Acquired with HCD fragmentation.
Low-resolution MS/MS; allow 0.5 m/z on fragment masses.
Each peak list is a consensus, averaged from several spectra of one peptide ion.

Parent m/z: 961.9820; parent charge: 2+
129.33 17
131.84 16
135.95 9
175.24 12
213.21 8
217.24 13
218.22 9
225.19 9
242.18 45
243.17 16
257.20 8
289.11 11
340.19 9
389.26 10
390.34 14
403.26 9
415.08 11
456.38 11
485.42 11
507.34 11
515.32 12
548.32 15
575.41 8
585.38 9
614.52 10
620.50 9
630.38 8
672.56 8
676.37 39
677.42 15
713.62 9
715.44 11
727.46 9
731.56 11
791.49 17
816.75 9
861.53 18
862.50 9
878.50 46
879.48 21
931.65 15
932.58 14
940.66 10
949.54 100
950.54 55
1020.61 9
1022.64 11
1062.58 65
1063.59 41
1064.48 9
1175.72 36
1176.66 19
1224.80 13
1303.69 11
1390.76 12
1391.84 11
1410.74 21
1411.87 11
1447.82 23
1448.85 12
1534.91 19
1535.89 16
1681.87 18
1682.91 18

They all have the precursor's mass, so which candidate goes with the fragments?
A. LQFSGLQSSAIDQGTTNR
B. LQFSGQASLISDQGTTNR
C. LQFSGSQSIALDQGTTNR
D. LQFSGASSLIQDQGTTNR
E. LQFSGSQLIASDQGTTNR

Option E, LQFSGSQLIASDQGTTNR.

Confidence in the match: secure
Marked peaks: y1+ = 175.24, b2-NH3+ = 225.19, b2+ = 242.18, y2+ = 289.11, b3+ = 389.26, y3+ = 390.34, b5-H2O+ = 515.32, y5+ = 548.32, b6+ = 620.50, y6+ = 676.37, y6+ iso1 = 677.42, b7-NH3+ = 731.56, y7+ = 791.49, b8+ = 861.53, b8+ iso1 = 862.50, y8+ = 878.50, y8+ iso1 = 879.48, y9+ = 949.54, y9+ iso1 = 950.54, y10+ = 1062.58, y10+ iso1 = 1063.59, y11+ = 1175.72, y11+ iso1 = 1176.66, y12+ = 1303.69, y13+ = 1390.76, y13+ iso1 = 1391.84, y14+ = 1447.82, y14+ iso1 = 1448.85, y15+ = 1534.91, y15+ iso1 = 1535.89, y16+ = 1681.87, y16+ iso1 = 1682.91